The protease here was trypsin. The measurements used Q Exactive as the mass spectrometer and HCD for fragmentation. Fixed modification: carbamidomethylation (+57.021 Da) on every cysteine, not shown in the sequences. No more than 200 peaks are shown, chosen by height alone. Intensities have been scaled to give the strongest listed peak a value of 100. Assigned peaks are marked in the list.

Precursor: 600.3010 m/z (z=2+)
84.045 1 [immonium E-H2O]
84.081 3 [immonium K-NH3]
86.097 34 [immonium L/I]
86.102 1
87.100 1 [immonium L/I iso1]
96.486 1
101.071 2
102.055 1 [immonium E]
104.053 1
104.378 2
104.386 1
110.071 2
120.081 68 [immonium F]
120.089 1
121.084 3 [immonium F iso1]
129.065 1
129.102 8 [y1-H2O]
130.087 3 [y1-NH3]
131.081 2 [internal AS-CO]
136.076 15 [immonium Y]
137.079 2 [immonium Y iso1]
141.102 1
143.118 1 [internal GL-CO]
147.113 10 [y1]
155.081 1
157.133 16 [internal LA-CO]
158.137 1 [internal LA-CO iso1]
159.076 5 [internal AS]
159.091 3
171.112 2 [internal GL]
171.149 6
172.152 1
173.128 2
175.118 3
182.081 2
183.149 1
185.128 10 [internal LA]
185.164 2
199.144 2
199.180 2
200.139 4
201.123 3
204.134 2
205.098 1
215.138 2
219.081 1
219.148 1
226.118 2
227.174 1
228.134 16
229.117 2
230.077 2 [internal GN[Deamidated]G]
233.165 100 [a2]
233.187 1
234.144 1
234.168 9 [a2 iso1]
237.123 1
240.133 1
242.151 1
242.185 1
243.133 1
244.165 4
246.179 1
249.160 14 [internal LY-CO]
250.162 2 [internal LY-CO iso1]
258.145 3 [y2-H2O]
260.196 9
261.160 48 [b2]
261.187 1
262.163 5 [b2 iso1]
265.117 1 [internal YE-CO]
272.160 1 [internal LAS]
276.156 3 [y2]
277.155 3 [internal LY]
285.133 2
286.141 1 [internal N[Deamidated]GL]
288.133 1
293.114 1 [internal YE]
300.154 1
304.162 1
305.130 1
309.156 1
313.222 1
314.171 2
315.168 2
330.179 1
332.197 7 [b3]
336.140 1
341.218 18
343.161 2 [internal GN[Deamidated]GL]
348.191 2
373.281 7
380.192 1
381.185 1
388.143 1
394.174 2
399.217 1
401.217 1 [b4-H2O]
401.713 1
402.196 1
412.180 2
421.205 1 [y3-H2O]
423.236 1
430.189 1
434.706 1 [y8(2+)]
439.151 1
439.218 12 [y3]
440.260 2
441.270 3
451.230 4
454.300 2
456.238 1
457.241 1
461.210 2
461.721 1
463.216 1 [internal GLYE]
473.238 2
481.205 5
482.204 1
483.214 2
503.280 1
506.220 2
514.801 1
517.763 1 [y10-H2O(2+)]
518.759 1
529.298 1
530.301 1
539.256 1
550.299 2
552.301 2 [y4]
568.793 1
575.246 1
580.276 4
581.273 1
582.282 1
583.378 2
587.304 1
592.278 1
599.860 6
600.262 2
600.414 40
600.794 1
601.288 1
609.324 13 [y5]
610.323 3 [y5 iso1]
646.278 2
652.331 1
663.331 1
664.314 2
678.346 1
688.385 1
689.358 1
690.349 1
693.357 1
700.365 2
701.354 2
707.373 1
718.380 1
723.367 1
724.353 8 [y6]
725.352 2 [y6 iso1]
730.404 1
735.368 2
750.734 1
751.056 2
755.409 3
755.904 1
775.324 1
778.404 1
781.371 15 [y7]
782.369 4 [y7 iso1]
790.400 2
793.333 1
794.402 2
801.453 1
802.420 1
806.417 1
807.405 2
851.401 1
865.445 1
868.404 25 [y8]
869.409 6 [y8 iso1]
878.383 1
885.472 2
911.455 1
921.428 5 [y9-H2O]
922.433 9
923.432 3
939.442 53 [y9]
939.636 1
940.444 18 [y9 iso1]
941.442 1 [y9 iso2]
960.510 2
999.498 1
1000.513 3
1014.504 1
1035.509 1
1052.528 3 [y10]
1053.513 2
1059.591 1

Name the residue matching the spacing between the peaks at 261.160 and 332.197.
Difference 71.037, in line with alanine (A) (residue mass 71.037).

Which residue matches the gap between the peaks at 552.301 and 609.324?
Gap: 57.023 | Match: glycine (G) | Residue mass: 57.021

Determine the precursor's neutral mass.
The neutral mass is 1198.587 Da, from (m/z − 1.00728) × 2.

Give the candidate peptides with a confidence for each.
FLASGN[Deamidated]GLYEK [almost certain]

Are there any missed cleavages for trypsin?
Zero missed sites.

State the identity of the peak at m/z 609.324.
The ion at m/z 609.324 is y5, corresponding to the last 5 residues (GLYEK), charge 1+.

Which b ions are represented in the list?
b2 and b3.